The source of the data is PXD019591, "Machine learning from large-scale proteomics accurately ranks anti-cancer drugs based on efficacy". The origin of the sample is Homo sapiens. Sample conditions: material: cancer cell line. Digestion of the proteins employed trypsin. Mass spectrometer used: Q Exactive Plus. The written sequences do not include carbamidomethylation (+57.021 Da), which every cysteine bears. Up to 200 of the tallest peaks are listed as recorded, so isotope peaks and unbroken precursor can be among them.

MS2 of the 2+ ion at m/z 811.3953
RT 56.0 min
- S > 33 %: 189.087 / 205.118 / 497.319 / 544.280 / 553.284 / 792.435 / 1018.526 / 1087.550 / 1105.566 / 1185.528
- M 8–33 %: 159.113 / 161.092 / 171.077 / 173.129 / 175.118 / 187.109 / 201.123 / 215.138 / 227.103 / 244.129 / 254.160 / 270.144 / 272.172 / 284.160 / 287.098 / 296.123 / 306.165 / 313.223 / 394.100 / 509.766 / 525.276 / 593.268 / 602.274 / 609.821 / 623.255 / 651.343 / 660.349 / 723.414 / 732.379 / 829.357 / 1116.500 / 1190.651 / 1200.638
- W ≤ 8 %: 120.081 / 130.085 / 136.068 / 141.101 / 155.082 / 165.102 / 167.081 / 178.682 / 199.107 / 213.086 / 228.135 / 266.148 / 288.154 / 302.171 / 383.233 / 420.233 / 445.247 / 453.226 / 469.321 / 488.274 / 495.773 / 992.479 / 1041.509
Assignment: LGGLRPES[Phospho]PESLTSV - 0.99
PTMs: phosphorylation on S8 | Calculated monoisotopic mass: 1620.7760 Da | Cleavages seen: 8 of 14 | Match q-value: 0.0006 | Species: Homo sapiens | Precursor neutral mass: 1620.776 Da | Cleavage: one end was not made by the enzyme
Identified fragments: TS-CO internal 161.092, TS-H2O internal 171.077, SL-CO internal 173.129, y2-H2O+ 187.109, TS internal 189.087, PE-CO internal 199.107, SL internal 201.123, y2+ 205.118, LT internal 215.138, PE internal 227.103, b3+ 228.135, RP internal 254.160, SLT-H2O internal 284.160, y3-H2O+ 288.154, SLT internal 302.171, y3+ 306.165, PES[Phospho] internal 394.100, b9-H3PO4++ 445.247, a5+ 469.321, y5-H2O+ 488.274, b5+ 497.319, b10-H3PO4++ 509.766, b11-H3PO4++ 553.284, b11-H2O++ 593.268, b11++ 602.274, b12-H3PO4++ 609.821, b13-H3PO4++ 660.349, b7+ 723.414, y7+ 732.379, b8-H3PO4+ 792.435, b10-H3PO4+ 1018.526, b11-H3PO4+ 1105.566, b10+ 1116.500, b11-H2O+ 1185.528